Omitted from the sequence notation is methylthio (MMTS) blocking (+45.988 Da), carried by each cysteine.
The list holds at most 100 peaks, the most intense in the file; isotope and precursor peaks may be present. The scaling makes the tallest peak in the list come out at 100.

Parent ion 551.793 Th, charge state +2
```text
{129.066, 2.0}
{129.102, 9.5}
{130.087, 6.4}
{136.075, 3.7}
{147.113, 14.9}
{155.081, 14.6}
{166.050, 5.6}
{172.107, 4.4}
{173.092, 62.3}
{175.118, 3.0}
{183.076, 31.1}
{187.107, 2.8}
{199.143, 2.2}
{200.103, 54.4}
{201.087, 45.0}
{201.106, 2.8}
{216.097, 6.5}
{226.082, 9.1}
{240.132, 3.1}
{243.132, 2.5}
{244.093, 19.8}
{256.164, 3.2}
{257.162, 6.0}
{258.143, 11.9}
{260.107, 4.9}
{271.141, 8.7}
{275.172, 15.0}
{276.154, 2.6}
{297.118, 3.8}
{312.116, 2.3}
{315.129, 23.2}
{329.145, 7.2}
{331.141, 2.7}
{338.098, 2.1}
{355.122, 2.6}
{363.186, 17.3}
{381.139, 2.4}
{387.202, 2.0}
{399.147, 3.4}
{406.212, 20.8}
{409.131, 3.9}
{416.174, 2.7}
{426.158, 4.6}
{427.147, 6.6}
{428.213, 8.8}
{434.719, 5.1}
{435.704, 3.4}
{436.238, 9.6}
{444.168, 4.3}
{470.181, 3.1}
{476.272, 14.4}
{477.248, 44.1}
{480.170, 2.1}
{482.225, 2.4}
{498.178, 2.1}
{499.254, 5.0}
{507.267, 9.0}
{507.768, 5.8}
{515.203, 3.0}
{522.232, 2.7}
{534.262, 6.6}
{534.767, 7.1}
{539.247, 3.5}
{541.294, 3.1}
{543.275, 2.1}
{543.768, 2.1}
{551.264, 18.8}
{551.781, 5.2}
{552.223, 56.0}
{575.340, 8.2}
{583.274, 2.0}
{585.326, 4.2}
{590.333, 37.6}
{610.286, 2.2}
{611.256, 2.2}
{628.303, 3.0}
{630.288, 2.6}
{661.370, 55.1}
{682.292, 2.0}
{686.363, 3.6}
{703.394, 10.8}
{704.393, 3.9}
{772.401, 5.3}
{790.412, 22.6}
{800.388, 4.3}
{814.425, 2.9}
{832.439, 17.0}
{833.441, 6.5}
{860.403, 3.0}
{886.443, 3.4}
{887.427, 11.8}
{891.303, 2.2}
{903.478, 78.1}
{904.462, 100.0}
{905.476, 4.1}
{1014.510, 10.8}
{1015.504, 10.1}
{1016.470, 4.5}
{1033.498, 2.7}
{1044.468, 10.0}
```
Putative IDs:
1. AQAEQVLSEK (almost certain, 99%)
Mods: none | Elemental formula: C46H79N13O18 | Monoisotopic mass: 1101.5666 Da | Share of listed intensity explained: 31% | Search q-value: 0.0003 | From protein: Melanoma inhibitory activity protein 2 (Mia2, A0A8I5ZSK4) | Location: 855-864 | Observed mass: 1101.571 Da | Residues the ladder does not order: A1-Q2
Marked peaks: 129.102 y1-H2O, 130.087 y1-NH3, 147.113 y1, 172.107 a2, 183.076 b2-NH3, 200.103 b2, 201.106 b2 isotope, 258.143 y2-H2O, 271.141 b3, 276.154 y2, 329.145 internal QAE, 363.186 y3, 428.213 internal AEQV, 476.272 y4, 507.267 y9-H2O++, 507.768 y9-H2O++ isotope, 543.275 p-NH3++, 575.340 y5, 610.286 b6-NH3, 703.394 y6, 704.393 y6 isotope, 814.425 y7-H2O, 832.439 y7, 833.441 y7 isotope, 886.443 y8-NH3, 903.478 y8, 1014.510 y9-NH3
Apparently also in the isolation window: AENEALAMQK (2+, m/z 552.77): 201.087 b2, 275.172 y2, 315.129 b3, 406.212 y3, 477.248 y4, 590.333 y5, 661.370 y6, 790.412 y7, 1033.498 y9

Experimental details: The sample was prepared from Rattus norvegicus. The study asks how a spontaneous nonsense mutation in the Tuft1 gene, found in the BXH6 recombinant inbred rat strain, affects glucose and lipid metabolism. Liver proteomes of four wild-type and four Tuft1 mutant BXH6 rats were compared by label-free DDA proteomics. Experimental condition: strain: BXH6 recombinant inbred; material: liver; genotype: Tuft1 nonsense mutant. Proteolytic enzyme: trypsin. Tandem mass spectra were obtained on Orbitrap Exploris 480 by means of HCD fragmentation.